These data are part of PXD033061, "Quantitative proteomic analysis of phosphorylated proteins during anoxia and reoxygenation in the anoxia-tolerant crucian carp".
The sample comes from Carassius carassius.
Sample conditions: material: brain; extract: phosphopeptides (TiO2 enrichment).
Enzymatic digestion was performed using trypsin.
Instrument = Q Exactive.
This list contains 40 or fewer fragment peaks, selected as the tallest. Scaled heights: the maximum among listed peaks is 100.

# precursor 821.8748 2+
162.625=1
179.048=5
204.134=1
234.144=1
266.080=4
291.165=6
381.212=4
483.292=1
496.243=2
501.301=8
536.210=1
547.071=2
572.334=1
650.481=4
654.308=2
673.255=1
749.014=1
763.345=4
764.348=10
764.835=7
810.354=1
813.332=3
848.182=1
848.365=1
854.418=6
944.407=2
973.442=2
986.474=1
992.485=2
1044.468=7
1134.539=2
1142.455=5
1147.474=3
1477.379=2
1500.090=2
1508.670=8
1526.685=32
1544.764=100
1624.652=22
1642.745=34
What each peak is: 204.134 y2, 291.165 y3, 501.301 y5, 572.334 y6, 536.210 b8(2+), 1142.455 b9, 483.292 y5-H2O, 973.442 b8-H3PO4, 1044.468 b9-H3PO4, 1642.745 precursor
Match: RFS[Phospho]VEENEAPLSGK
Conf.: fairly high
Also possible: none
Modifications: phosphorylation on S3
Formula: C67H108N19O27P
Calculated monoisotopic mass: 1641.7400 Da
Matched intensity: 22%
Cleavages seen: 4 of 13
Source protein: Band 4.1-like protein 4B (epb41l4b, A0A6P6R4I7)
Neutral mass: 1641.735 Da